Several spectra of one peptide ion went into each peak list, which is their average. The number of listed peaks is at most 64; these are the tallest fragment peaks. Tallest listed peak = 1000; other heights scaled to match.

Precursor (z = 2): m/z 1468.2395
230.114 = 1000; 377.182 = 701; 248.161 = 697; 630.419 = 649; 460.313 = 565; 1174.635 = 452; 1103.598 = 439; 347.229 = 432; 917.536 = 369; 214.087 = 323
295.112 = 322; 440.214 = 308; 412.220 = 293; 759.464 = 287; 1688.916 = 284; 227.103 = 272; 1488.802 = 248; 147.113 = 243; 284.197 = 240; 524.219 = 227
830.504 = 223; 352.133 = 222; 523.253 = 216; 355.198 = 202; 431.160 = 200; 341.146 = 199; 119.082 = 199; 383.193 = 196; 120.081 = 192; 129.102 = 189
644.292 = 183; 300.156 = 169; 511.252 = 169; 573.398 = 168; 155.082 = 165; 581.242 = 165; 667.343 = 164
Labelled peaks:
imm F	120.08
y(1)-H2O	129.10
y(1)	147.11
GP internal	155.08
PE internal	227.10
b(2)	230.11
y(2)	248.16
GLL internal	284.20
FM(ox) internal	295.11
EGL internal	300.16
GPEG internal	341.15
y(3)	347.23
FM(ox)G internal	352.13
b(3)	377.18
PEGV internal	383.19
M(ox)GPE internal	431.16
y(4)	460.31
b(4)	524.22
y(5)	573.40
b(5)	581.24
y(6)	630.42
y(7)	759.46
y(8)	830.50
y(9)	917.54
y(11)	1103.60
y(12)	1174.64
y(15)	1488.80
y(17)	1688.92
Possible peptides:
- TQFM(ox)GPEGVANVSLSNIAGESAEGLLVTK: 0.99
Formula: C126H207N33O45S
Theoretical neutral mass: 2934.4645 Da
Protein: Leu/Ile/Val-binding protein (livJ, P0AD96)
Protein positions: 243-271
Species: Escherichia coli

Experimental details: The sample was sourced from Escherichia coli. Dissociation method: HCD.